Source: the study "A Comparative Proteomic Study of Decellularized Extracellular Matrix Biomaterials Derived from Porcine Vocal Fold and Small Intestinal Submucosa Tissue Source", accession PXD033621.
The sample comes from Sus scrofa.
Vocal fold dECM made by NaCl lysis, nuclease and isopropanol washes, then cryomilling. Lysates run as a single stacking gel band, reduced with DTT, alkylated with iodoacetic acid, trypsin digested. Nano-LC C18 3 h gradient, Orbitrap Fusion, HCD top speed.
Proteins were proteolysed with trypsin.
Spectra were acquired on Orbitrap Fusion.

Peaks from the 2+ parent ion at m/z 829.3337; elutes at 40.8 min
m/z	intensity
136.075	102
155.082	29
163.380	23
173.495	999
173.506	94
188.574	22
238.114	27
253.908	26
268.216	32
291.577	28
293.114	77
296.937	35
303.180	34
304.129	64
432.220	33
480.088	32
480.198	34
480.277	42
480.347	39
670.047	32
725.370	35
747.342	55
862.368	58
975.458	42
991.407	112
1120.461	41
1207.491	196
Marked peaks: imm Y 136.075; y_2 303.180; b_3-H2O 304.129; y_3 432.220; y_5 747.342; y_6 862.368; y_7 991.407; y_8 1120.461; y_9 1207.491
Sequence: GTYESEEDWEEQR (99%)
Molecular formula: C69H96N18O30; Mass error: -0.7 ppm; Explained intensity: 30%; Bonds covered: 7 of 12; Observed mass: 1656.653 Da; Order not shown by the fragments: G1-E4, W9-E10, Q12-R13